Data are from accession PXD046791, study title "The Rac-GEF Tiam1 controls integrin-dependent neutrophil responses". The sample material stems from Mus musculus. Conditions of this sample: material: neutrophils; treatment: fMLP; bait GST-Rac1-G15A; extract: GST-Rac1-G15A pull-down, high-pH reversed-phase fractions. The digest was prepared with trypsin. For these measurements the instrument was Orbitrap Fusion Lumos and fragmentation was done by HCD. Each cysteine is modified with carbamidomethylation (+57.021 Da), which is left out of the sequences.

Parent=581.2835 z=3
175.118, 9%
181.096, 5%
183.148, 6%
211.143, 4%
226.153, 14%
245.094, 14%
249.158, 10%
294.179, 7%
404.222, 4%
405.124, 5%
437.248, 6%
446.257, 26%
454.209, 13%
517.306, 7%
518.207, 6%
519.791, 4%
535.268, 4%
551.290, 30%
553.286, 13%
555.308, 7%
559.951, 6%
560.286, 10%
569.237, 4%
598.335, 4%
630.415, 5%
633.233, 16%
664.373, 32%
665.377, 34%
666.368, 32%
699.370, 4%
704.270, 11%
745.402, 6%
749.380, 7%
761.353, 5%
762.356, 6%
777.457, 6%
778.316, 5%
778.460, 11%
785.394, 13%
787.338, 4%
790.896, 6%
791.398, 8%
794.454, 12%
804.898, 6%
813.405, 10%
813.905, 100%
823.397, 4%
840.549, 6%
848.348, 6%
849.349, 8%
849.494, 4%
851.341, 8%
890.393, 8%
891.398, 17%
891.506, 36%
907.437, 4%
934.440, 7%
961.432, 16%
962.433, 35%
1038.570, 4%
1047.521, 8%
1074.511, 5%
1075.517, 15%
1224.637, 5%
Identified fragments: 181.096 is b2-64 | 226.153 is internal-PK | 245.094 is b2 | 294.179 is y2 | 405.124 is b3 | 446.257 is y7^2 | 454.209 is y3 | 518.207 is b4 | 519.791 is y8^2 | 535.268 is y4-18 | 555.308 is y9^2 | 559.951 is p-64^3 | 560.286 is p-64^3 iso1 | 569.237 is b5-64 | 598.335 is internal-PKLVC | 633.233 is b5 | 704.270 is b6 | 745.402 is internal-PKLVCF | 749.380 is y12^2 | 787.338 is b7-64 | 794.454 is y6 | 851.341 is b7 | 891.506 is y7 | 1038.570 is y8 | 1224.637 is y10
Interpretation: PM[Oxidation]CLDAFPKLVCFK 0.90; P[Oxidation]MCLDAFPKLVCFK 0.05
Same sequence; the site is what is uncertain.
Modified residues: oxidation on M2; Calculated mass: 1740.8401 Da; Matched intensity: 32%; Bond coverage: 9 of 13; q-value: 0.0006; Protein's organism: Schistosoma japonicum; Termini: one end was not made by the enzyme